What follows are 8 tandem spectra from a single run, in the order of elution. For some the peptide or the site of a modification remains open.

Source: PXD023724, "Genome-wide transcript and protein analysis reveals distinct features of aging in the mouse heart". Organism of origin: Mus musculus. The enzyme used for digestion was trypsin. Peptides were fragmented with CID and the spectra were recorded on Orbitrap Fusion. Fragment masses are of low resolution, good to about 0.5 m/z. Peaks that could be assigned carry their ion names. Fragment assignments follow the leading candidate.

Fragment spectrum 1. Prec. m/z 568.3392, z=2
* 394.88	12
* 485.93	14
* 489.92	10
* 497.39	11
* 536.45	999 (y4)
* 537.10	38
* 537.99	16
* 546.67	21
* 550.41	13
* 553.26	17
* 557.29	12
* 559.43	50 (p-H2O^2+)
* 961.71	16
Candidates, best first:
* [+229.1629]-GTVLTLM[+15.9949]R: 0.80

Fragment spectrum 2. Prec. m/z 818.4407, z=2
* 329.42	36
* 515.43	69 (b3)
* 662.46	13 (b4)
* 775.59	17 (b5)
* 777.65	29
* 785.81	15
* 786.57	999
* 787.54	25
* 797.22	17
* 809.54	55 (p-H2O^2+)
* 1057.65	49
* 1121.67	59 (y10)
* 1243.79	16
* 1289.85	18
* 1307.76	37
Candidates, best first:
* [+229.1629]-VADFIM[+15.9949]QGTVPGR: 0.90
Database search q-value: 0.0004
Protein match: Myosin light chain kinase 3 (Mylk3, Q3UIZ8)

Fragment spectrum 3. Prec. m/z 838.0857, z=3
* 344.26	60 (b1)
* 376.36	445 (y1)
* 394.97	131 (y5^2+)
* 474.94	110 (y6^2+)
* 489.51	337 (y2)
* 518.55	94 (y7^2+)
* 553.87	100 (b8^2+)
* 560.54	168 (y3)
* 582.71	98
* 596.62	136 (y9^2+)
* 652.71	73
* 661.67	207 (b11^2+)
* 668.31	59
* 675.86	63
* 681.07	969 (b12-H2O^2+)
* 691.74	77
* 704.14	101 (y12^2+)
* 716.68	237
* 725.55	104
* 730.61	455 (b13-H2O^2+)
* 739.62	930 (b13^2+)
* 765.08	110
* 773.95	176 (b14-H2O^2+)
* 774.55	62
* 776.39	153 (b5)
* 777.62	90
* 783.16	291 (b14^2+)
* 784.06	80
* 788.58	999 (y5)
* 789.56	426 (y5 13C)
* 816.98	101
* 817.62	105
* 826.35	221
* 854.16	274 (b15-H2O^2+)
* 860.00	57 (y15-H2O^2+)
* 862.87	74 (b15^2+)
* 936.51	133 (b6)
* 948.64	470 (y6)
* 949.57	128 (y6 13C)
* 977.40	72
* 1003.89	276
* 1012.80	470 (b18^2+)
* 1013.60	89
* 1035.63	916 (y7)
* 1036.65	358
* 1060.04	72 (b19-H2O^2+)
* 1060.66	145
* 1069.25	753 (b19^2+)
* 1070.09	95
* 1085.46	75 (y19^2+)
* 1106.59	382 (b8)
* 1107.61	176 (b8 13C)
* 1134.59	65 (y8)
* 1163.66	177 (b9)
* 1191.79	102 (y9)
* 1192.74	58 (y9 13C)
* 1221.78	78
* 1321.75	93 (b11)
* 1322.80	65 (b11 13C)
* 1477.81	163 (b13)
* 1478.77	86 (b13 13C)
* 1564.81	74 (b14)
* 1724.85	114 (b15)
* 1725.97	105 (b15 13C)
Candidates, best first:
* [+229.1629]-NPDGYC[+57.0215]GLGGTGVSC[+57.0215]PMAIK[+229.1629]: 0.99
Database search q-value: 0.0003
Protein match: Mitochondrial peptide methionine sulfoxide reductase (Msra, Q9D6Y7)

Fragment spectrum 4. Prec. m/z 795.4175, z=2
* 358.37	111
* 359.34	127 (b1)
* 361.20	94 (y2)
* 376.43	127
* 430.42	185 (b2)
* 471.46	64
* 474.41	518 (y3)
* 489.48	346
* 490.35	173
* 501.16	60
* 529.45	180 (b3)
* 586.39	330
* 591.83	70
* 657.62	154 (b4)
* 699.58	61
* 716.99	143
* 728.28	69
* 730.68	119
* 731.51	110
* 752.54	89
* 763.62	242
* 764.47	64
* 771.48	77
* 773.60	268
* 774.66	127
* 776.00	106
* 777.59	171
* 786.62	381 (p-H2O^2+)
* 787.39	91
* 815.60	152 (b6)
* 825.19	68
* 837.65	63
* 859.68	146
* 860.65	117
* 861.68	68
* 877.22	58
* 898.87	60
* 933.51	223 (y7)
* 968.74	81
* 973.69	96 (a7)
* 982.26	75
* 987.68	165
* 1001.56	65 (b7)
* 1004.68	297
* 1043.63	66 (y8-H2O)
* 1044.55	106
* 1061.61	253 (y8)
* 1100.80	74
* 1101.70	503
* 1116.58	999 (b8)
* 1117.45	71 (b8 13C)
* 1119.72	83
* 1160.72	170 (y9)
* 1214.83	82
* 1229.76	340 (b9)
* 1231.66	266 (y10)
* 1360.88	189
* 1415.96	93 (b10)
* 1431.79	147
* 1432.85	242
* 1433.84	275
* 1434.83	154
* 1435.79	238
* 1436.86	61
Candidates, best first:
* [+229.1629]-EAVQGTWDLWR: 0.99
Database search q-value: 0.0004
Protein match: Serum amyloid A-4 protein (Saa4, P31532)

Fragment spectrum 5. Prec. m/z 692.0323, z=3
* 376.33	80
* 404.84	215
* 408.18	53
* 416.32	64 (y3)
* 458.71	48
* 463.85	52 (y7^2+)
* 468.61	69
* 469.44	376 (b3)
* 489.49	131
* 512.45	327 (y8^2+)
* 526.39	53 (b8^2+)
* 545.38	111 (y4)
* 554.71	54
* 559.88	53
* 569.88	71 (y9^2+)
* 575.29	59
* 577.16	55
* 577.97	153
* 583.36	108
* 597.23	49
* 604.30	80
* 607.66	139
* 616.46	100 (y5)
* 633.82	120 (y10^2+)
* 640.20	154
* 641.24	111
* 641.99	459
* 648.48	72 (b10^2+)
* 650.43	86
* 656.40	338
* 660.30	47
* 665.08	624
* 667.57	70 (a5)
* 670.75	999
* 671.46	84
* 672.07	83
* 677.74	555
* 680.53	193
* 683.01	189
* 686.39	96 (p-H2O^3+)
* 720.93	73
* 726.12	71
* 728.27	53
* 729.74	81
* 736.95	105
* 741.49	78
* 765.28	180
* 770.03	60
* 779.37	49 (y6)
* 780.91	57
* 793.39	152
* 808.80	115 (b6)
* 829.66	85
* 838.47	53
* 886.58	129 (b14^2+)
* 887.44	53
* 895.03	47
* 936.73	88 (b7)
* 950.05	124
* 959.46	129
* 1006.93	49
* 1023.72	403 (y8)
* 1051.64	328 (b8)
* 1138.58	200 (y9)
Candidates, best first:
* [+229.1629]-APAPELQDPFYAELQR: 0.99
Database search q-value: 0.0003
Protein match: Synaptopodin 2-like (Synpo2l, D3YU08)

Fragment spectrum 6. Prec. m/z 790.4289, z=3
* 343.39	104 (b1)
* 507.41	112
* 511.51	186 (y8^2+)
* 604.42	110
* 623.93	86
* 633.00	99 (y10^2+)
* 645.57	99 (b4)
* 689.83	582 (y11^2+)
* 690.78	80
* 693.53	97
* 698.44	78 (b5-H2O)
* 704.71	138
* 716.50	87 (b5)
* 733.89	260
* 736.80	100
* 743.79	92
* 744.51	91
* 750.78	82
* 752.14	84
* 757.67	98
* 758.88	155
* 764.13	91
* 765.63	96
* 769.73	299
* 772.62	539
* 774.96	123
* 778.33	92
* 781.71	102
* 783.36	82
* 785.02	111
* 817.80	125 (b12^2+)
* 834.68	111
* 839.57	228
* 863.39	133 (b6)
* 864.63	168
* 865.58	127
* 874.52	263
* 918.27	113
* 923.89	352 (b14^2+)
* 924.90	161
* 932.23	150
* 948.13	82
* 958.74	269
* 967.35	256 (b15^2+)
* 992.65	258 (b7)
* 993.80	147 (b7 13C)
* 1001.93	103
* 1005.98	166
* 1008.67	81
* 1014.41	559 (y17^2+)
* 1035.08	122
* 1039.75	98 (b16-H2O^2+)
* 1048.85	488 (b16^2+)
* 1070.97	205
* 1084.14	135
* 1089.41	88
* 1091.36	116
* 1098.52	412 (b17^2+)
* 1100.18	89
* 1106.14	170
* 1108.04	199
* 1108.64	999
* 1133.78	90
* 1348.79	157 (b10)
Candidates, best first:
* [+229.1629]-INTSAFELNEREIVSYVR: 0.99
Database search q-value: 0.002
Protein match: Titin (Ttn, A2ASS6)

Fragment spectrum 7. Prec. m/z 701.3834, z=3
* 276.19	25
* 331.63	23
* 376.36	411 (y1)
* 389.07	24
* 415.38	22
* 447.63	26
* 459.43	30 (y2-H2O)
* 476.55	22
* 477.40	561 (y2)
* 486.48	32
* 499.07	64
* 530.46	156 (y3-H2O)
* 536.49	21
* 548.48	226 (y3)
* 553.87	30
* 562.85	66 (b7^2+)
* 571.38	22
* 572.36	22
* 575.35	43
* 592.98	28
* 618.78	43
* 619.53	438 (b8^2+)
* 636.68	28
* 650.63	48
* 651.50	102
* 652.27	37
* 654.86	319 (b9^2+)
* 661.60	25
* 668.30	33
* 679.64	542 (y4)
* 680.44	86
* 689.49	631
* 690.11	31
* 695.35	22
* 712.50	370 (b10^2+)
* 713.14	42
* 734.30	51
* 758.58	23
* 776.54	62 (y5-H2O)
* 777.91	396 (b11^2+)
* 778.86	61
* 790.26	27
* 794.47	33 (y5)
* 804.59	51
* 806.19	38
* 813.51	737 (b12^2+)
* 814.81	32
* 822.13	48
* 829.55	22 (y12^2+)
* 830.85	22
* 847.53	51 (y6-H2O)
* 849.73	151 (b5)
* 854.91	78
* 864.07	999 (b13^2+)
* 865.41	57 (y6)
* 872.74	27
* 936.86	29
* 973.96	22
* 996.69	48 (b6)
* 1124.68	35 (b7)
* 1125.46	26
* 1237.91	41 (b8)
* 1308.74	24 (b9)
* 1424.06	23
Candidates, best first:
* [+229.1629]-SQYLQFQLADMATK[+229.1629]: 0.99
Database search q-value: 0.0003
Protein match: Isobutyryl-CoA dehydrogenase, mitochondrial (Acad8, Q9D7B6)

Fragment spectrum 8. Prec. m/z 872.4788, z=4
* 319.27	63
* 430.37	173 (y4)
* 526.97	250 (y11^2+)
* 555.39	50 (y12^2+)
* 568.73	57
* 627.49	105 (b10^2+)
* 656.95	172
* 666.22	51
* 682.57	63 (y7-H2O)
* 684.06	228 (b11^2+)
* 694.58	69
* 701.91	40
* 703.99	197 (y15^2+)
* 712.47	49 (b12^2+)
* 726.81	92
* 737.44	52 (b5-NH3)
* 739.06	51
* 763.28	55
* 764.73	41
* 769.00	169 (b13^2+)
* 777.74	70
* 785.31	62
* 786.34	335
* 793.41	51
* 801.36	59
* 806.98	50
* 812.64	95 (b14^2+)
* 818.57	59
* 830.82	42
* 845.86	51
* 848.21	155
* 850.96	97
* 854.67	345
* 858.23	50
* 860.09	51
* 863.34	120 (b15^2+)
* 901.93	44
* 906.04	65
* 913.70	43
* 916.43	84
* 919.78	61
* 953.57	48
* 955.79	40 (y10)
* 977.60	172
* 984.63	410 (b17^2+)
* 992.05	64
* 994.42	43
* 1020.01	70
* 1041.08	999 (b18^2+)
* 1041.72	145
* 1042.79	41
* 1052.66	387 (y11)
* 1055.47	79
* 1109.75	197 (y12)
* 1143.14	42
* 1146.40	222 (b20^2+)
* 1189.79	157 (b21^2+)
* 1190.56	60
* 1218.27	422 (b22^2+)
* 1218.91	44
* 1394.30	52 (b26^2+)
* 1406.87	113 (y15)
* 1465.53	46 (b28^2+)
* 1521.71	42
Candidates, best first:
* [+229.1629]-VRGPDAAPFLLGLSTNELPLSGPPTGAAQPSAR: 0.99
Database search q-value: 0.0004
Protein match: Iron-sulfur cluster assembly factor IBA57, mitochondrial (Iba57, Q8CAK1)